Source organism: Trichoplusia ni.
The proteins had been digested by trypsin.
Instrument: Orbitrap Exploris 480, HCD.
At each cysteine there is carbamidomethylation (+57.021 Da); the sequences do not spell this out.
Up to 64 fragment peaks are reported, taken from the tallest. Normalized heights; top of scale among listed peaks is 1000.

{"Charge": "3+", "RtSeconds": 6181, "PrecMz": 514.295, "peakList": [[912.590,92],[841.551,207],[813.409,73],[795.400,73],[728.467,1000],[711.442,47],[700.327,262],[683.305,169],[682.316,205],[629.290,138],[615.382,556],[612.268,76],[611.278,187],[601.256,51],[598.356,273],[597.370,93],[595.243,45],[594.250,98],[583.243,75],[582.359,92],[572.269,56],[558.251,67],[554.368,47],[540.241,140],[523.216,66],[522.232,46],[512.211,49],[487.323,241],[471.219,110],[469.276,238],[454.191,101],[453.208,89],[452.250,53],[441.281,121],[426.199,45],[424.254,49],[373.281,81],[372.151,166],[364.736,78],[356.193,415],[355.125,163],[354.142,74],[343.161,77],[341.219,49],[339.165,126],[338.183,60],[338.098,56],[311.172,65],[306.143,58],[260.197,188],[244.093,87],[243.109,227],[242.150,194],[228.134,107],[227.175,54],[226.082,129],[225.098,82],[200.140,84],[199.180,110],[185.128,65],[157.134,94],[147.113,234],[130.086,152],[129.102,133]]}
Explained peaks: y1 +K (147.113), y2 +L (260.197), y3 +I (373.281), y4 +N (487.323), y5 +Q (615.382), y6 +L (728.467), y6^2 (364.736), y7 +I (841.551), y8 +A (912.590), b2 +QN (243.109), b3 +E (372.151), b4 +V (471.219), b5 +S (558.251), b6 +A (629.290), b7 +A (700.327), b8 +I (813.409), y1-H2O (129.102), y1-NH3 (130.086), y5-NH3 (598.356), y6-NH3 (711.442), b2-H2O (225.098), b2-NH3 (226.082), b3-H2O (354.142), b3-NH3 (355.125), b4-H2O (453.208), b4-NH3 (454.191), b5-H2O (540.241), b6-H2O (611.278), b6-NH3 (612.268), b7-H2O (682.316), b7-NH3 (683.305), b8-H2O (795.400), internal AI-CO (157.134), internal AI (185.128), internal IL-CO (199.180), internal NI-CO (200.140), internal IL (227.175), internal NI (228.134), internal LQ (242.150), internal NE (244.093), internal NIL (341.219), internal NEV (343.161), internal LQN (356.193), internal ILQN (469.276)
Sequence: QNEVSAAILQNILK
Estimated confidence: 99%
Not ruled out: none
Chemical formula: C67H117N19O22
Monoisotopic mass: 1539.8621 Da
Matched intensity: 85%
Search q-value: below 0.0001
Species: Trichoplusia ni
Measured neutral mass: 1539.863 Da
Order not fixed by the main ion series: Q1-N2